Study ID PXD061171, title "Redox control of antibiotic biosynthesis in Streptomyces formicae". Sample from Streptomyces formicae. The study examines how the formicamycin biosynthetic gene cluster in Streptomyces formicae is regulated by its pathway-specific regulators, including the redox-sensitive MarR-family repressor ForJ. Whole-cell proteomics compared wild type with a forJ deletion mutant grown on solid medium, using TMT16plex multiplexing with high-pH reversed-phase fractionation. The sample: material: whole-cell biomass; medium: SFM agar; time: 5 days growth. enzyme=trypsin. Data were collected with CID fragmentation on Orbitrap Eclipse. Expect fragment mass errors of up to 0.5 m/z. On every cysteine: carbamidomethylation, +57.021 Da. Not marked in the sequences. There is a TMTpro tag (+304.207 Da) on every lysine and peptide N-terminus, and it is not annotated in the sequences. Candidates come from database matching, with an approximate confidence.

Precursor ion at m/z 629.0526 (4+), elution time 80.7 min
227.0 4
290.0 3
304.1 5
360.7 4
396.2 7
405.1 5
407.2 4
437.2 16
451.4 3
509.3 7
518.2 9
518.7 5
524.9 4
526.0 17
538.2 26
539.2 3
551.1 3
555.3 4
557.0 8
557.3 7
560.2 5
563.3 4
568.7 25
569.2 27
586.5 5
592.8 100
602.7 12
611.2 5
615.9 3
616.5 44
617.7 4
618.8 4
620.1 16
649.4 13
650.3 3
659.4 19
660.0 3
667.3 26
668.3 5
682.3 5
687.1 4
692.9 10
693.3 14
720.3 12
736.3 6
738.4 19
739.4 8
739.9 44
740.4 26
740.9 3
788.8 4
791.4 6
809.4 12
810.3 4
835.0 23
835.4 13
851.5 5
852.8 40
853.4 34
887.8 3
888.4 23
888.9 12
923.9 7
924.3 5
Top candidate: QFFAHLAEDDPEAAETFDR
Certainty: 99%
PTMs: only the fixed ones
Matched intensity: 35%
Backbone bonds with an ion: 8 of 18
Protein: O-methyltransferase (KY5_6672c, A0A291QIR9)
Protein positions: 137-155
Residues whose order the peaks leave open: Q1-D9, P11-E12, D18-R19
Ion assignments:
290.0  y2
437.2  y3
538.2  y4
667.3  y5
738.4  y6
809.4  y7
518.2  y9++
682.3  b9++
739.9  b10++
852.8  b12++
888.4  b13++
923.9  b14++
649.4  y5-H2O
720.3  y6-H2O
791.4  y7-H2O
563.3  b2-NH3
539.2  y4 isotope
668.3  y5 isotope
739.4  y6 isotope
810.3  y7 isotope